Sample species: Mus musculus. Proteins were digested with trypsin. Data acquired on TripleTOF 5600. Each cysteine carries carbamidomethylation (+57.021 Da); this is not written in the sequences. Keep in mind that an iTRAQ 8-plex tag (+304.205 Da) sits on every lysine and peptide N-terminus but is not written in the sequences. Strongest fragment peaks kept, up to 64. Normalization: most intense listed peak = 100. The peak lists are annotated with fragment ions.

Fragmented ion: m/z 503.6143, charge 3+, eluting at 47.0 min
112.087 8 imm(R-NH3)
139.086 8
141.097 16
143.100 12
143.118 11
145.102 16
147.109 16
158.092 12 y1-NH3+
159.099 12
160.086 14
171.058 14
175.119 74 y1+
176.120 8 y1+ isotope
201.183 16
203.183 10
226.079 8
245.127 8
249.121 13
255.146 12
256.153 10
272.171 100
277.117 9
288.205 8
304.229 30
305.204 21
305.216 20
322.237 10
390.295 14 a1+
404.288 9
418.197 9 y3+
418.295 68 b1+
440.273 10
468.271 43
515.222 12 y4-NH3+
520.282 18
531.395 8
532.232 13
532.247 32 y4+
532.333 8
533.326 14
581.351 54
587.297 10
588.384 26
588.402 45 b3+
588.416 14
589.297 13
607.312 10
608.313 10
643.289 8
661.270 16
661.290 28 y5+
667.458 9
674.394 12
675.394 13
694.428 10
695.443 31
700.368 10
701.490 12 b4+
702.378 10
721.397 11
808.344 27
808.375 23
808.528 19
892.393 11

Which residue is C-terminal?
Arginine (R)

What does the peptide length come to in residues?
It contains 10 residues.

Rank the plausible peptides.
LLGIFENQDR 0.99

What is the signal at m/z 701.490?
That peak, m/z 701.490, is b4+: the first 4 residues (LLGI), charge 1+.

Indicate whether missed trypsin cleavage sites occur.
The peptide contains none.

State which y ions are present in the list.
y1, y3, y4 and y5.